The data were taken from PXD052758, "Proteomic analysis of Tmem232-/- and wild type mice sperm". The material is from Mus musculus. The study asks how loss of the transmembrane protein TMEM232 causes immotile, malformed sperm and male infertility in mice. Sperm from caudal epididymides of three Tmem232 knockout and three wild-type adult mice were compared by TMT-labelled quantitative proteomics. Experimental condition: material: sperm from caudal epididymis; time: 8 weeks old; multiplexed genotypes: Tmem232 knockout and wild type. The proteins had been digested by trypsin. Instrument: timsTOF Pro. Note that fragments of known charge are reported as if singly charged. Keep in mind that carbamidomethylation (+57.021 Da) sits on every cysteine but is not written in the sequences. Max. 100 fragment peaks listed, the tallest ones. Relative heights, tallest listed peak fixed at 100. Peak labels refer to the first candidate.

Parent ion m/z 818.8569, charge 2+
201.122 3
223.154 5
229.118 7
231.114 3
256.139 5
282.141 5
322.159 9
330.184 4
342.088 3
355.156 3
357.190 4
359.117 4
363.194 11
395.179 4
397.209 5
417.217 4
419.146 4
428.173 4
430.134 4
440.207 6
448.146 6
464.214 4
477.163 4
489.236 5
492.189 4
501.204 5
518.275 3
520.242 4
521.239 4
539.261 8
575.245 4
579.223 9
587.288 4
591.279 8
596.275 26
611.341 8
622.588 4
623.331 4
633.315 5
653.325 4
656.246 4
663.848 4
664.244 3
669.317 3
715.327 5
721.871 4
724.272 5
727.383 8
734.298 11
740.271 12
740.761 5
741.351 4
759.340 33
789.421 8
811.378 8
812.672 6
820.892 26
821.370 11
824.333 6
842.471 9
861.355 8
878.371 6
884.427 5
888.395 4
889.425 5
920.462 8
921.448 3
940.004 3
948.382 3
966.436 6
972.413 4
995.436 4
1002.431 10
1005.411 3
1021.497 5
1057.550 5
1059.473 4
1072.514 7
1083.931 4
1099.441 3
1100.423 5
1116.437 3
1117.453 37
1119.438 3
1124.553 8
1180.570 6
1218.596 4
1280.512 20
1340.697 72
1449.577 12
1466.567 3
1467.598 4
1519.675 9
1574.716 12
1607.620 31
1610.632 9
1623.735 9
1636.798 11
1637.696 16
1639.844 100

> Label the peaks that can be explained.
539.261  y4
596.275  y5 +G
759.340  y6 +Y
888.395  y7 +E
1002.431  y8 +N
1117.453  y9 +D
1280.512  y10 +Y
357.190  b3 +VAW
878.371  b7
521.239  y4-H2O
1099.441  y9-H2O
1100.423  y9-NH3
1449.577  y11-NH3
861.355  b7-NH3
359.117  DNE internal
579.223  WYDN internal

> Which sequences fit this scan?
VAWYDNEYGYSNR
Confidence: confident

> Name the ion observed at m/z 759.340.
Identity of m/z 759.340: y6 - the last 6 residues (YGYSNR), charge 1+.

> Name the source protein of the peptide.
Glyceraldehyde-3-phosphate dehydrogenase, testis-specific (Gapdhs, Q64467), residues 415 to 427.